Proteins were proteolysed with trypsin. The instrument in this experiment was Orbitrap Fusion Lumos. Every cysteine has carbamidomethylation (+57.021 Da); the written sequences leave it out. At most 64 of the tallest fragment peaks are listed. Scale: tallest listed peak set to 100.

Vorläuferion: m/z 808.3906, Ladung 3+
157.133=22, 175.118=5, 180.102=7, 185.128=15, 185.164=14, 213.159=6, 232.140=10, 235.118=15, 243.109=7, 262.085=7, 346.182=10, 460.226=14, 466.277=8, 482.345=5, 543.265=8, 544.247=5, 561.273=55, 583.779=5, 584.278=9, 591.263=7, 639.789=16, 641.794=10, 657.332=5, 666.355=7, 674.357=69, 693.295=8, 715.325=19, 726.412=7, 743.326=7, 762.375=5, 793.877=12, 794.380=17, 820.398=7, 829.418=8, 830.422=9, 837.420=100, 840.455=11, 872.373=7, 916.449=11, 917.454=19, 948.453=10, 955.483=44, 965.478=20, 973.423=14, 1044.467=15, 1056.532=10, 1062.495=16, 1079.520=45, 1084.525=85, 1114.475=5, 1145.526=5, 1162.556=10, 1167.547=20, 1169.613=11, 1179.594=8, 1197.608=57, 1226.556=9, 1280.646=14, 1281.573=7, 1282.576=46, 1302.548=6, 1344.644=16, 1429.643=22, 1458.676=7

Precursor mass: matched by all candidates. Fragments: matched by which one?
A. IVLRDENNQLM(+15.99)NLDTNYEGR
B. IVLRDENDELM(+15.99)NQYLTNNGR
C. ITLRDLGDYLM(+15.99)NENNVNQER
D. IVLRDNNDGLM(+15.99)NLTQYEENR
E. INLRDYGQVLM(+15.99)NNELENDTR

The answer is B, IVLRDENDELM(+15.99)NQYLTNNGR. Ion matches (b and y): 6 for A, 20 for B, 1 for C, 4 for D and 1 for E.

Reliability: 0.99
Fragment annotation: {"837.420": "y7", "1084.525": "b9", "674.357": "y6", "1197.608": "b10", "561.273": "y5", "1079.520": "y9", "955.483": "b8", "965.478": "y8", "794.380": "b13 2+ isotope", "1062.495": "y9-NH3", "1344.644": "b11", "1280.646": "b11-CH4SO", "185.164": "a2", "460.226": "y4", "793.877": "b13 2+", "1169.613": "a10", "840.455": "b7", "1056.532": "a9", "948.453": "y8-NH3", "1162.556": "y10-CH4SO", "232.140": "y2", "346.182": "y3", "1226.556": "y10", "543.265": "y5-H2O", "1179.594": "b10-H2O", "726.412": "b6", "820.398": "y7-NH3", "1458.676": "b12", "262.085": "internal M(+15.99)N", "243.109": "internal NQ", "213.159": "b2", "657.332": "y6-NH3", "482.345": "b4", "544.247": "y5-NH3", "175.118": "y1"}